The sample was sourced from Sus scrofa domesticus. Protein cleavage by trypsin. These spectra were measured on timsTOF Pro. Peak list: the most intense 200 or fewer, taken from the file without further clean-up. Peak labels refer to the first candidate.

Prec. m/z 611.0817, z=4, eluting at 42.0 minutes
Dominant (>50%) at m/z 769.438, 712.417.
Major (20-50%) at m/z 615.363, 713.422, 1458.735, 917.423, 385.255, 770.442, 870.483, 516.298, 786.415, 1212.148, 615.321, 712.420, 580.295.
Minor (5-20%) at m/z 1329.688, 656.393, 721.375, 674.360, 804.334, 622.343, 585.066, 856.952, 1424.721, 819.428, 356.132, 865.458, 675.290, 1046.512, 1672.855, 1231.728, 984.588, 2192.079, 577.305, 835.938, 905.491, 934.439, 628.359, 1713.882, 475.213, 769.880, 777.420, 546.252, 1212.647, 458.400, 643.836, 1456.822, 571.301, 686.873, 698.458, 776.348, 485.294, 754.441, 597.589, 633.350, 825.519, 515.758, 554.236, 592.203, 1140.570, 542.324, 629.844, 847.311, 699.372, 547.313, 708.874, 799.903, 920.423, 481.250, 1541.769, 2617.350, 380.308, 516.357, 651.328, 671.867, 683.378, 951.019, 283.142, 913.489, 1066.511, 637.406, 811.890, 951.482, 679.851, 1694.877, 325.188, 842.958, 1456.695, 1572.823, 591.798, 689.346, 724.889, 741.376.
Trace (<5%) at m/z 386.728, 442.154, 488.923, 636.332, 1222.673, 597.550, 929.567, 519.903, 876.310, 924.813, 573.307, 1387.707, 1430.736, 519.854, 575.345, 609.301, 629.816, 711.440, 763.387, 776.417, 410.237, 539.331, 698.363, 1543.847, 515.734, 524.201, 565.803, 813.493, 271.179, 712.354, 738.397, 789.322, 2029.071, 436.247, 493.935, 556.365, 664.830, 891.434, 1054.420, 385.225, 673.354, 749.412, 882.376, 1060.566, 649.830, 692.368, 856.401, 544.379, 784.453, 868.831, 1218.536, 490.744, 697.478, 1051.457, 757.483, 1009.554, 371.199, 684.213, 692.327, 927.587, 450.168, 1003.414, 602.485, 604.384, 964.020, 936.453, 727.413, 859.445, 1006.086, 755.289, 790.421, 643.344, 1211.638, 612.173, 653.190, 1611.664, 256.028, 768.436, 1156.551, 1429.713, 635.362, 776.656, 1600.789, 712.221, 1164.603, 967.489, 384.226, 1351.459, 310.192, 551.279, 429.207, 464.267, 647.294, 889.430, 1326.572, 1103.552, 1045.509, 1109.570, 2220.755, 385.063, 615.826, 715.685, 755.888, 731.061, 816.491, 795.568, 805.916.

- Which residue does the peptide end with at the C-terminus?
  It is arginine (R).

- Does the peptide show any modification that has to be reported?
  No, nothing to report.

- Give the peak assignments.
  271.179 y2-NH3+; 283.142 b3-H2O+; 385.225 y7++; 385.255 y3+; 475.213 b5+; 516.298 y4+; 546.252 b6+; 547.313 y10-H2O++; 577.305 b17+++; 615.321 b12++; 615.363 y5+; 615.826 b12++ M+1; 633.350 y12-H2O++; 647.294 a7+; 675.290 b7+; 712.417 y6+; 713.422 y6+ M+1; 754.441 y14-NH3++; 769.438 y7+; 770.442 y7+ M+1; 777.420 b15-H2O++; 786.415 b15++; 804.334 b8+; 865.458 b17++; 870.483 y8+; 889.430 a9+; 917.423 b9+; 1045.509 b10+; 1140.570 b11-H2O+; 1211.638 b12-H2O+; 1458.735 b14+; 1672.855 b16+

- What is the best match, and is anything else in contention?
  KGDSSAEELKLATQLTGPVMPIR
Assignment confidence: 99%

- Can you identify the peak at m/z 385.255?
  The signal at m/z 385.255 is annotated y3+: the last 3 residues (PIR), charge 1+.

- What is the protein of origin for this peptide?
  60S ribosomal protein L13 (A0A8D0RLQ4), residues 385 to 407 (shared; other genes: 2).

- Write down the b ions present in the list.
  b5, b6, b7, b8, b9, b10, b12, b14, b15, b16 and b17.

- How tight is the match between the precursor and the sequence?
  The computed m/z is 611.0822; the error is therefore -0.8 ppm.